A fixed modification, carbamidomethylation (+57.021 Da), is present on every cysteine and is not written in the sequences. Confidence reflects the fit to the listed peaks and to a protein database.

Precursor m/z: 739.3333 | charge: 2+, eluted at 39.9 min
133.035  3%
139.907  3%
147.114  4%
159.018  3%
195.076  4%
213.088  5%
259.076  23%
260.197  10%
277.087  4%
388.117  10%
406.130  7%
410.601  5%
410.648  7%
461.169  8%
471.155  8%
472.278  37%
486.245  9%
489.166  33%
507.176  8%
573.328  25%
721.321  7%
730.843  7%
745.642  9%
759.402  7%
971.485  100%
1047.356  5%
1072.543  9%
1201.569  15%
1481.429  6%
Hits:
* EM[Oxidation]ETPDWTPDIK, probability 99%
Modifications: oxidation on M2
Calculated mass: 1476.6443 Da
Precursor error: +5.3 ppm
Share of listed intensity explained: 81%
Organism: Homo sapiens
Measured neutral mass: 1476.652 Da
Order not shown by the fragments: E1-M2, P5-D6, P9-D10
Fragment annotation:
* 147.114 = y1
* 213.088 = b2-CH4SO
* 259.076 = b2-H2O
* 260.197 = y2
* 277.087 = b2
* 388.117 = b3-H2O
* 406.130 = b3
* 472.278 = y4
* 486.245 = y8²⁺
* 489.166 = b4-H2O
* 507.176 = b4
* 573.328 = y5
* 759.402 = y6
* 971.485 = y8
* 1072.543 = y9
* 1201.569 = y10

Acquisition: The material is from Homo sapiens. The protease here was trypsin. Tandem mass spectra were obtained by HCD.